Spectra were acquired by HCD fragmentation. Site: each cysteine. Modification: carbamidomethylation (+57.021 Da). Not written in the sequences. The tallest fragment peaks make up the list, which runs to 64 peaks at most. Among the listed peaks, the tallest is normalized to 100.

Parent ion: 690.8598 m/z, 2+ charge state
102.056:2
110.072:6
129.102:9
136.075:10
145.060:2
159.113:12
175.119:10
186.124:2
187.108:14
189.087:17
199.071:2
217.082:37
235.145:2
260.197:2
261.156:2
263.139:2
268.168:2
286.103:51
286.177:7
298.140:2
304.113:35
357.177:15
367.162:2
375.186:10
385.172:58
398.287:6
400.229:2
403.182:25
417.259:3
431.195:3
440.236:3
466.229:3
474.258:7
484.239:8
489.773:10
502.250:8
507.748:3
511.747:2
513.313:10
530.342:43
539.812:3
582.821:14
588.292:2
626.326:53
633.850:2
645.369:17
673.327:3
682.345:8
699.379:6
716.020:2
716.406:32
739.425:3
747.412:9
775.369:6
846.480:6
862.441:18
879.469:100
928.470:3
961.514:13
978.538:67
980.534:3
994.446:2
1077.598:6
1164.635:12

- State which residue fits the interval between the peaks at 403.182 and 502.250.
  Taking the difference yields 99.068, in agreement with valine (V), residue mass 99.068.

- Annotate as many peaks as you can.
  261.16 y(2) +KN, 417.26 y(3) +R, 530.34 y(4) +I, 645.37 y(5) +D, 716.41 y(6) +A, 879.47 y(7) +Y, 440.24 y(7)²⁺, 978.54 y(8) +V, 489.77 y(8)²⁺, 1077.60 y(9) +V, 1164.64 y(10) +S, 582.82 y(10)²⁺, 217.08 b(2) +SE, 304.11 b(3) +S, 403.18 b(4) +V, 502.25 b(5) +V, 400.23 y(3)-NH3, 513.31 y(4)-NH3, 699.38 y(6)-NH3, 862.44 y(7)-NH3, 961.51 y(8)-NH3, 199.07 b(2)-H2O, 286.10 b(3)-H2O, 385.17 b(4)-H2O, 484.24 b(5)-H2O, 189.09 a(2), 375.19 a(4), 474.26 a(5), 682.35 precursor-NH3²⁺, 159.11 int. SV-CO, 187.11 int. SV, 235.15 int. VY-CO, 263.14 int. VY, 268.17 int. SVV-H2O, 286.18 int. SVV, 398.29 int. IRK, 102.06 imm E, 136.08 imm Y

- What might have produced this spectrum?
  SESVVYADIRKN
Posterior probability: 99%

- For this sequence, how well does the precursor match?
  The m/z calculates to 690.8595, so the error is +0.4 ppm.